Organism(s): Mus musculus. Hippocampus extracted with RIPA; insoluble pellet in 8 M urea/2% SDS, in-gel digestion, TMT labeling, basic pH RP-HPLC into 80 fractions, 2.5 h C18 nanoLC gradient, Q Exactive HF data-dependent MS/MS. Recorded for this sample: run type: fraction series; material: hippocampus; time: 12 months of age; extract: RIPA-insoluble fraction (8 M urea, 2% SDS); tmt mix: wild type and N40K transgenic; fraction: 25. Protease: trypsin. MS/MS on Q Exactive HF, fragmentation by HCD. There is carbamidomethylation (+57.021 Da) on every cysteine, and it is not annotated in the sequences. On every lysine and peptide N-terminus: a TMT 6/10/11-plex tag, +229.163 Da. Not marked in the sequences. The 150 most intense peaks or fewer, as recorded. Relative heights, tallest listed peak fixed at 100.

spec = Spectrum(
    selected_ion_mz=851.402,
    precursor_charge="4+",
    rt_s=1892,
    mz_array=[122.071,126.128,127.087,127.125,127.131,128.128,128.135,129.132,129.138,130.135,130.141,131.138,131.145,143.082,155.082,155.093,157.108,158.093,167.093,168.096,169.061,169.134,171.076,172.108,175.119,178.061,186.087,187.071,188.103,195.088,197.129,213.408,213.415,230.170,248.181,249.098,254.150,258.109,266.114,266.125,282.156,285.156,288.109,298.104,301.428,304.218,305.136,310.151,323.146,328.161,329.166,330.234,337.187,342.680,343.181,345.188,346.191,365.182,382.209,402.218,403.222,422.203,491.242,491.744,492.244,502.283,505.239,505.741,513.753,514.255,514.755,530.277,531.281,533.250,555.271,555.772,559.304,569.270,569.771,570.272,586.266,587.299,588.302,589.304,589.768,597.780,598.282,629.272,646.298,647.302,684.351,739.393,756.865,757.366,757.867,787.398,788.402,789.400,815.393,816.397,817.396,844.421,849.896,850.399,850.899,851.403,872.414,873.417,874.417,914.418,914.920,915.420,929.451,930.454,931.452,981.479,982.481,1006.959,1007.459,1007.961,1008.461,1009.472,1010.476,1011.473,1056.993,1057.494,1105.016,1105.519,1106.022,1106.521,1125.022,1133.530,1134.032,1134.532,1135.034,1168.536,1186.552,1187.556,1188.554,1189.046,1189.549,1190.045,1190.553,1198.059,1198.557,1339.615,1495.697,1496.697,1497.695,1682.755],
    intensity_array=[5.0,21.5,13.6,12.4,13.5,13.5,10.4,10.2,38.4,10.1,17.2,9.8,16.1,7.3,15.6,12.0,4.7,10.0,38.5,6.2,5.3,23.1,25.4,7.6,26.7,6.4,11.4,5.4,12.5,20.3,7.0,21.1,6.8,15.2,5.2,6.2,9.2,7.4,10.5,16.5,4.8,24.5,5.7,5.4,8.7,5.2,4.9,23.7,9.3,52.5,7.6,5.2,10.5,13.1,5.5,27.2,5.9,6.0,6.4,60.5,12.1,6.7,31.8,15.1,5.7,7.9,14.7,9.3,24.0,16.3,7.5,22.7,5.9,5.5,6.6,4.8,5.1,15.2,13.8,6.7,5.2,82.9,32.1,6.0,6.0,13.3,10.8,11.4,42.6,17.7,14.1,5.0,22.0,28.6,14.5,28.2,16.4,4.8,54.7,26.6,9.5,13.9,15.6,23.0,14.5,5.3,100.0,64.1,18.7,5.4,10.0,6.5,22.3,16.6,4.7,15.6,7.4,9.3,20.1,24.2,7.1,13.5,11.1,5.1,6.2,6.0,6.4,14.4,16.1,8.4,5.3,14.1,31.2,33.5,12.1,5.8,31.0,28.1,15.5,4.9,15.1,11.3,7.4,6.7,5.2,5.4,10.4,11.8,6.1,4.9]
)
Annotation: 175.119 [y_1 +R]; 345.188 [y_3 +P(+15.99)G]; 533.250 [y_5 +GM]; 646.298 [y_6 +P(+15.99)]; 929.451 [y_9 +P(+15.99)GL]; 1186.552 [y_12 +P(+15.99)GS]; 756.865 [y_15++ +P(+15.99)GR]; 914.418 [y_18++ +EGE]; 1006.959 [y_20++ +GQ]; 1105.016 [y_22++ +PV]; 1133.530 [y_23++ +G]; 402.218 [b_2 +GD]; 530.277 [b_3 +Q]; 587.299 [b_4 +G]; 684.351 [b_5 +P]; 815.393 [b_6 +M]; 872.414 [b_7 +G]; 1009.472 [b_8 +H]; 505.239 [b_8++]; 569.270 [b_9++ +Q]; 597.780 [b_10++ +G]; 157.108 [y_1-H2O]; 158.093 [y_1-NH3]; 328.161 [y_3-NH3]; 629.272 [y_6-NH3]; 1168.536 [y_12-H2O]; 1495.697 [y_15-NH3]; 1125.022 [y_23-NH3++]; 502.283 [a_3]; 559.304 [a_4]; 787.398 [a_6]; 844.421 [a_7]; 981.479 [a_8]; 851.403 [parent++++]; 127.087 [int. GP-CO]; 143.082 [int. P(+15.99)G-CO]; 155.082 [int. GP]; 167.093 [int. GH-CO]; 169.061 [int. EG-H2O]; 169.134 [int. PV-CO]; 171.076 [int. P(+15.99)G]; 186.087 [int. QG]; 187.071 [int. EG]; 195.088 [int. GH]; 197.129 [int. PV]; 254.150 [int. GPV]; 258.109 [int. QE]; 266.125 [int. HQ]; 285.156 [int. VGQ]; 323.146 [int. GHQ]; 382.209 [int. QGPV]; 230.170 [whole tag]; 126.128 [tag reporter]; 127.125 [tag reporter]; 127.131 [tag reporter]; 128.128 [tag reporter]; 128.135 [tag reporter]; 129.132 [tag reporter]; 129.138 [tag reporter]; 130.135 [tag reporter]; 130.141 [tag reporter]; 131.138 [tag reporter]; 131.145 [tag reporter]; 168.096 [int. GH-CO isotope]; 329.166 [y_3-NH3 isotope]; 346.191 [y_3 isotope]; 403.222 [b_2 isotope]; 505.741 [b_8++ isotope]; 531.281 [b_3 isotope]; 569.771 [b_9++ isotope]; 570.272 [b_9++ 2nd isotope]; 588.302 [b_4 isotope]; 589.304 [b_4 2nd isotope]; 598.282 [b_10++ isotope]; 647.302 [y_6 isotope]; 757.366 [y_15++ isotope]; 757.867 [y_15++ 2nd isotope]; 788.402 [a_6 isotope]; 789.400 [a_6 2nd isotope]; 816.397 [b_6 isotope]; 817.396 [b_6 2nd isotope]; 873.417 [b_7 isotope]; 874.417 [b_7 2nd isotope]; 914.920 [y_18++ isotope]; 915.420 [y_18++ 2nd isotope]; 930.454 [y_9 isotope]; 931.452 [y_9 2nd isotope]; 982.481 [a_8 isotope]; 1007.459 [y_20++ isotope]; 1007.961 [y_20++ 2nd isotope]; 1008.461 [y_20++ 3rd isotope]; 1010.476 [b_8 isotope]; 1011.473 [b_8 2nd isotope]; 1105.519 [y_22++ isotope]; 1106.022 [y_22++ 2nd isotope]; 1106.521 [y_22++ 3rd isotope]; 1134.032 [y_23++ isotope]; 1134.532 [y_23++ 2nd isotope]; 1135.034 [y_23++ 3rd isotope]; 1187.556 [y_12 isotope]; 1188.554 [y_12 2nd isotope]; 1189.549 [y_12 3rd isotope]; 1496.697 [y_15-NH3 isotope]; 1497.695 [y_15-NH3 2nd isotope]
Proposed peptide: GDQGPMGHQGPVGQEGEP(+15.99)GRP(+15.99)GSP(+15.99)GLP(+15.99)GMP(+15.99)GR
ID confidence: 70%
Measured neutral mass: 3401.579 Da